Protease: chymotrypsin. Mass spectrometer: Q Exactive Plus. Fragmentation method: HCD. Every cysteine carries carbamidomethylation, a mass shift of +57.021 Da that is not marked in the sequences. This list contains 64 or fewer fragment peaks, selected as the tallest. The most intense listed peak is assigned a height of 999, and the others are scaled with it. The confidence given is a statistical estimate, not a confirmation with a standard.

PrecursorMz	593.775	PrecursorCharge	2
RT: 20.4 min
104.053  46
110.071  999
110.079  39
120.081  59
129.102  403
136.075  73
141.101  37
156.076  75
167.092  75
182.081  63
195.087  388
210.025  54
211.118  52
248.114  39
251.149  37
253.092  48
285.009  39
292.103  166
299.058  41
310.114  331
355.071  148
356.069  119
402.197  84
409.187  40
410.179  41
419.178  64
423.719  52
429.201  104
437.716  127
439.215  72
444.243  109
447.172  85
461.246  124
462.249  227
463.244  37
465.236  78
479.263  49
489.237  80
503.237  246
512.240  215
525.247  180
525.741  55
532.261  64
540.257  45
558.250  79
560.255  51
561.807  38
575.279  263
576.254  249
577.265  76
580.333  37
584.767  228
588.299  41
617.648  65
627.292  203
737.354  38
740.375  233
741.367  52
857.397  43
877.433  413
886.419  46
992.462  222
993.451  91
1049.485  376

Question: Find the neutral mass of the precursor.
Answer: Computed: 1185.535 Da. Method: (m/z − 1.00728) × 2.

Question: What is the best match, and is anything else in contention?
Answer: HGDHLSRAMY
Conf.: confident

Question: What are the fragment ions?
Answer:
| m/z | ion |
|---|---|
| 182.08 | y1 |
| 540.26 | y4 |
| 627.29 | y5 |
| 740.38 | y6 |
| 877.43 | y7 |
| 439.22 | y7++ |
| 992.46 | y8 |
| 1049.49 | y9 |
| 525.25 | y9++ |
| 195.09 | b2 |
| 310.11 | b3 |
| 447.17 | b4 |
| 560.26 | b5 |
| 402.20 | b7++ |
| 437.72 | b8++ |
| 503.24 | b9++ |
| 292.10 | b3-H2O |
| 857.40 | b8-NH3 |
| 429.20 | b8-NH3++ |
| 167.09 | a2 |
| 419.18 | a4 |
| 532.26 | a5 |
| 584.77 | prec-H2O++ |
| 251.15 | int(HL) |
| 253.09 | int(DH) |
| 104.05 | imm(M) |
| 110.07 | imm(H) |
| 136.08 | imm(Y) |